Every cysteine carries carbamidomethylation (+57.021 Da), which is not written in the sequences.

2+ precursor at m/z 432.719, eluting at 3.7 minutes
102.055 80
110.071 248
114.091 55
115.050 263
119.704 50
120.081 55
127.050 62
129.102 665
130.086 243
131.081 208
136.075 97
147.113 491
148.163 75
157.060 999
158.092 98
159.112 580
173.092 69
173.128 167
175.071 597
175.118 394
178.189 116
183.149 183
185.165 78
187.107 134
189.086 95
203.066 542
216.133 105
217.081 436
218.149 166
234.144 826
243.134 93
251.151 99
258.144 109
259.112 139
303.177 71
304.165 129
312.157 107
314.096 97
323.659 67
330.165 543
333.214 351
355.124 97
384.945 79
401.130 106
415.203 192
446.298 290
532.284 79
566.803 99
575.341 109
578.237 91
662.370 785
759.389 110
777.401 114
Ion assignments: [(147.113, "y1+ +K"), (234.144, "y2+ +S"), (333.214, "y3+ +V"), (446.298, "y4+ +L"), (575.341, "y5+ +E"), (662.370, "y6+ +S"), (777.401, "y7+ +D"), (203.066, "b2+ +SD"), (129.102, "y1-H2O+"), (130.086, "y1-NH3+"), (216.133, "y2-H2O+"), (759.389, "y7-H2O+"), (401.130, "b4-H2O+"), (175.071, "a2+"), (312.157, "SEL-H2O internal"), (330.165, "SEL internal"), (102.055, "immonium E")]
Proposed peptide: SDSELVSK
Confidence in the match: 0.99
Mods: none; Explained intensity: 50%; Backbone bonds with an ion: 7 of 7

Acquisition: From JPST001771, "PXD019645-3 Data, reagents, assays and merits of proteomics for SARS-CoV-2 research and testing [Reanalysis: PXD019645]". Enzyme: trypsin. The peptides were measured on Orbitrap Fusion Lumos.